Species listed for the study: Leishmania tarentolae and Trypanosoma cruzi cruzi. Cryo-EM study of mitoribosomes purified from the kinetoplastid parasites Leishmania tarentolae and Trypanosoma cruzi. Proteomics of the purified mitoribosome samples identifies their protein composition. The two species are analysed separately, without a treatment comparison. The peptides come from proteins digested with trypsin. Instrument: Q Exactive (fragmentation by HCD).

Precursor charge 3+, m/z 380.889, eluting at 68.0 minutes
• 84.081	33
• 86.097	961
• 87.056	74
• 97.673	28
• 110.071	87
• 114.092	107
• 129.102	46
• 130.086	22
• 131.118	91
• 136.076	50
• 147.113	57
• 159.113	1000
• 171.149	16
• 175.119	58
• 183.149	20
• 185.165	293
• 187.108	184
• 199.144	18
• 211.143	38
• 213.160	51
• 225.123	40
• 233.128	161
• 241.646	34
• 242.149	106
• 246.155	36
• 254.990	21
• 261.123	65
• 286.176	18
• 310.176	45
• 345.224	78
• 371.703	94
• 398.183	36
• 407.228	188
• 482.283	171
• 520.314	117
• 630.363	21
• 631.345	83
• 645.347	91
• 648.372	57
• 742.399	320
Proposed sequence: SVVIPYHVAR (confidence 0.99)
Monoisotopic mass: 1139.6451 Da
Bonds covered: 8 of 9
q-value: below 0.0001
Protein's organism: Leishmania tarentolae
Precursor neutral mass: 1139.645 Da
Matched peaks:
175.119 → y1
246.155 → y2
345.224 → y3
482.283 → y4
241.646 → y4²⁺
645.347 → y5
742.399 → y6
371.703 → y6²⁺
187.108 → b2
286.176 → b3
159.113 → a2
171.149 → int. VV-CO
183.149 → int. IP-CO
185.165 → int. VI-CO
199.144 → int. VV
211.143 → int. IP
213.160 → int. VI
233.128 → int. PY-CO
261.123 → int. PY
398.183 → int. PYH
86.097 → immonium L/I
110.071 → immonium H
136.076 → immonium Y